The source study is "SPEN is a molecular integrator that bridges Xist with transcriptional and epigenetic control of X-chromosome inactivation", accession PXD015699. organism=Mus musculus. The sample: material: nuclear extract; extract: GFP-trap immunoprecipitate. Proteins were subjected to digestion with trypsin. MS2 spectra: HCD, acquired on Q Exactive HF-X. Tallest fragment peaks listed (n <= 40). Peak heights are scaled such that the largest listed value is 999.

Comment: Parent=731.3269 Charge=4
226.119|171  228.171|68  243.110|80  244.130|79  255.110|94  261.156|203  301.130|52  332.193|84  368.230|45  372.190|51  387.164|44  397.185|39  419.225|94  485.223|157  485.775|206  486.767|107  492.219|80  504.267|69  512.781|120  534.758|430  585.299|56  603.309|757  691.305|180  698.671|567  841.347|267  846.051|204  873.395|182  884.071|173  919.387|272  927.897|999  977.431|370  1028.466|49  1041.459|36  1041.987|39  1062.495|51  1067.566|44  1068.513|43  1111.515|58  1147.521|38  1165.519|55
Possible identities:
1) GSQNSSEHRPPASSTSEDVKAS[+79.9663]PSSANK | 90%
Modifications: phosphorylation on S22
Formula: C113H185N38O51P
Precursor mass error: -0.1 ppm
Matched intensity: 76%
Cleavages seen: 10 of 27
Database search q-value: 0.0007
Assignments: 261.16 -> y2 | 332.19 -> y3 | 419.23 -> y4 | 603.31 -> y6 | 841.35 -> y8 | 485.22 -> y9++ | 1068.51 -> y10 | 534.76 -> y10++ | 846.05 -> y24+++ | 884.07 -> y25+++ | 387.16 -> b4 | 492.22 -> b9++ | 927.90 -> b18++ | 977.43 -> b19++ | 244.13 -> y2-NH3 | 585.30 -> y6-H2O | 372.19 -> y8-H3PO4++ | 485.78 -> y10-H3PO4++ | 1165.52 -> y11-H2O | 691.31 -> y13-H2O++ | 255.11 -> b3-H2O | 919.39 -> b18-NH3++ | 1111.52 -> b22-H3PO4++ | 228.17 -> internal VK | 243.11 -> internal QN